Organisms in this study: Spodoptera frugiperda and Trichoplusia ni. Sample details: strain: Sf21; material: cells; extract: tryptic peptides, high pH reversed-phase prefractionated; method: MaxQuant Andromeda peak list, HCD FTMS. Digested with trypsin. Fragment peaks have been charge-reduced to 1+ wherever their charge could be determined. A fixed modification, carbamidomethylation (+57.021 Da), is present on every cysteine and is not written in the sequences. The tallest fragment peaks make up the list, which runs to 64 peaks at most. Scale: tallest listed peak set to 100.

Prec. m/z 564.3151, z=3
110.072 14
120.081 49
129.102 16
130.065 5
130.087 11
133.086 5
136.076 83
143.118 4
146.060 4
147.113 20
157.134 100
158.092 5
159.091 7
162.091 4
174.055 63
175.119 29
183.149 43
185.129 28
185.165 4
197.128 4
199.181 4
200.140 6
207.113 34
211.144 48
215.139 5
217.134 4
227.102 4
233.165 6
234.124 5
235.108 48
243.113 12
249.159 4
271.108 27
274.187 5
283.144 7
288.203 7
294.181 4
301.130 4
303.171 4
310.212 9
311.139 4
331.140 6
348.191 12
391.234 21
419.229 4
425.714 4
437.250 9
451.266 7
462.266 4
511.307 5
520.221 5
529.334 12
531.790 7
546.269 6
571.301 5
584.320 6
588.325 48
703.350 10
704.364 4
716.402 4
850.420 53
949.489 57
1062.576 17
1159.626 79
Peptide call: AIYALPLVFDHYLR
Confidence: 0.99
Also possible: none
Modified residues: none
Molecular formula: C83H123N19O19
Theoretical neutral mass: 1689.9243 Da
Backbone bonds with an ion: 12 of 13
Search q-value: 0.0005
Annotated peaks:
- immonium H, 110.072
- immonium F, 120.081
- immonium Y, 136.076
- a2+, 157.134
- y1-NH3+, 158.092
- y1+, 175.119
- LP-CO internal, 183.149
- b2+, 185.129
- YA-CO internal, 207.113
- LP internal, 211.144
- YA internal, 235.108
- y2+, 288.203
- HY internal, 301.130
- PLV internal, 310.212
- b3+, 348.191
- a4+, 391.234
- b4+, 419.229
- y6++, 425.714
- y3+, 451.266
- y8++, 531.790
- y4-NH3+, 571.301
- y4+, 588.325
- y5+, 703.350
- y6+, 850.420
- y7+, 949.489
- y8+, 1062.576
- y9+, 1159.626